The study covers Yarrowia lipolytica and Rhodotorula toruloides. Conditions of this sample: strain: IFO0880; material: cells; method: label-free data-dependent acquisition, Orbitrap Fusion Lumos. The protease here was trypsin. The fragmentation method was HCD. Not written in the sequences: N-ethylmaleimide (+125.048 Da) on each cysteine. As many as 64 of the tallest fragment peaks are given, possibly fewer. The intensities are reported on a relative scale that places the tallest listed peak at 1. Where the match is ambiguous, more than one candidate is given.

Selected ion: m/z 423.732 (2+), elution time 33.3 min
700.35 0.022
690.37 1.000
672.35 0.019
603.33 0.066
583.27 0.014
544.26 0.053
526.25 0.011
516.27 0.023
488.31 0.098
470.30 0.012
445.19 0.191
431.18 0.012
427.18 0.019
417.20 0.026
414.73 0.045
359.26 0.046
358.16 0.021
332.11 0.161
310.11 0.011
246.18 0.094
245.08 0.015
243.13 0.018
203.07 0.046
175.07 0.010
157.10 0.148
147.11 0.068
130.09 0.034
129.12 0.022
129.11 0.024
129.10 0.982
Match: GVSDELVK 99%
Modified residues: none; Cleavages seen: 6 of 7; Neutral mass: 845.449 Da; Order not fixed by the main ion series: G1-V2
Fragment ions:
690.37 y6
129.10 a2
445.19 int(SDEL)
332.11 int(SDE)
157.10 b2
488.31 y4
246.18 y2
147.11 y1
603.33 y5
359.26 y3
203.07 int(SD)
414.73 parent-H2O++
130.09 y1-NH3
700.35 b7
358.16 int(DEL)
672.35 y6-H2O
243.13 int(EL)
245.08 int(DE)
583.27 b6-H2O
431.18 int(VSDE)
470.30 y4-H2O
175.07 int(SD-CO)